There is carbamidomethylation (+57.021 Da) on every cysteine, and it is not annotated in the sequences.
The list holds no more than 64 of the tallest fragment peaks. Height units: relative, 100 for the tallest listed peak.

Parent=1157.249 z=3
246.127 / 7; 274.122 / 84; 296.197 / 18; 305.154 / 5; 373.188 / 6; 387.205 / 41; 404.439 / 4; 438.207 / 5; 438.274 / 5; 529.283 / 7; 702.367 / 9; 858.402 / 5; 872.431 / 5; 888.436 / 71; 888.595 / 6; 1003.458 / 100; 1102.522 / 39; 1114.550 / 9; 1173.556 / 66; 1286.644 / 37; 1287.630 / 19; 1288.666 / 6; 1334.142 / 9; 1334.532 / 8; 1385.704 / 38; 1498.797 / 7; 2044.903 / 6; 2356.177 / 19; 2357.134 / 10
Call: LCIVGVESGAQPLTSTDENIVLAVN[Deamidated]GEIYNHR
Est. probability: 90%
Formula: C149H241N41O52S
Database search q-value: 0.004
From protein: asparagine synthase (glutamine-hydrolyzing) (BJF96_g2587, A0A2J8E0F2)
Position in protein: 50-81
Matched peaks:
246.127 / 7 a(2); 274.122 / 84 b(2); 296.197 / 18 n/a; 305.154 / 5 n/a; 373.188 / 6 int(CIV); 387.205 / 41 b(3); 404.439 / 4 n/a; 438.207 / 5 n/a; 438.274 / 5 n/a; 529.283 / 7 n/a; 702.367 / 9 y(5); 858.402 / 5 n/a; 872.431 / 5 n/a; 888.436 / 71 y(7); 888.595 / 6 n/a; 1003.458 / 100 y(8); 1102.522 / 39 y(9); 1114.550 / 9 b(11); 1173.556 / 66 y(10); 1286.644 / 37 y(11); 1287.630 / 19 n/a; 1288.666 / 6 n/a; 1334.142 / 9 n/a; 1334.532 / 8 n/a; 1385.704 / 38 y(12); 1498.797 / 7 y(13); 2044.903 / 6 n/a; 2356.177 / 19 y(21); 2357.134 / 10 n/a

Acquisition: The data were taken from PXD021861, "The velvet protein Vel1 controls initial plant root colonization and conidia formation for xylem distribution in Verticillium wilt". Species: Verticillium dahliae JR2. Recorded for this sample: strain: JR2; material: mycelium; medium: potato dextrose medium; time: 72 h growth; extract: GFP-Trap affinity pull-down. Digestion protease: trypsin. Instrument used: Q Exactive HF. Fragment m/z values are singly charged equivalents where a charge could be assigned, and as recorded otherwise.